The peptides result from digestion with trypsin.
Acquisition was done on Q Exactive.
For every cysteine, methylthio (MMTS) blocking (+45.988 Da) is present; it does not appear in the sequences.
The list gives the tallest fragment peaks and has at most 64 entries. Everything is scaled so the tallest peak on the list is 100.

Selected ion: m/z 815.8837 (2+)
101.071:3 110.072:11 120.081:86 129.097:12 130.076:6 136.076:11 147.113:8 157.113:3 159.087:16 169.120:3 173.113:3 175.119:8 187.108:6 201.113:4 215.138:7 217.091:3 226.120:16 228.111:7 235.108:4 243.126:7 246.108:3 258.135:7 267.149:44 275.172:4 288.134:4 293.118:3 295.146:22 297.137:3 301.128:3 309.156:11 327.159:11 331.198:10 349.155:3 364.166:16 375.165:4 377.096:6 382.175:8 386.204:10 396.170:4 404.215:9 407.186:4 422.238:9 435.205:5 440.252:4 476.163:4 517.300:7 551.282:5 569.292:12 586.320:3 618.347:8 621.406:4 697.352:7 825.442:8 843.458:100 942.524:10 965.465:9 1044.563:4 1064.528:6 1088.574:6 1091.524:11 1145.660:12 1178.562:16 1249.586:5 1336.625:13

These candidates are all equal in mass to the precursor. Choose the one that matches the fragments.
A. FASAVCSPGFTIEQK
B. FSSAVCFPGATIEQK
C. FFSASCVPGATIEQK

C
For the b and y ions, the match counts are 5 for A, 8 for B and 14 for C.

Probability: 99%
Fragment annotation: 147.113 is y1 +K, 275.172 is y2 +Q, 404.215 is y3 +E, 517.300 is y4 +I, 618.347 is y5 +T, 843.458 is y8 +PGA, 422.238 is y8++, 942.524 is y9 +V, 1091.524 is y10 +C, 1178.562 is y11 +S, 1249.586 is y12 +A, 1336.625 is y13 +S, 295.146 is b2 +FF, 382.175 is b3 +S, 386.204 is y3-H2O, 825.442 is y8-H2O, 364.166 is b3-H2O, 435.205 is b4-H2O, 267.149 is a2, 215.138 is TI internal, 226.120 is PGA internal, 235.108 is FS internal, 246.108 is SAS internal, 440.252 is PGATI internal, 569.292 is PGATIE internal, 101.071 is Q immonium, 120.081 is F immonium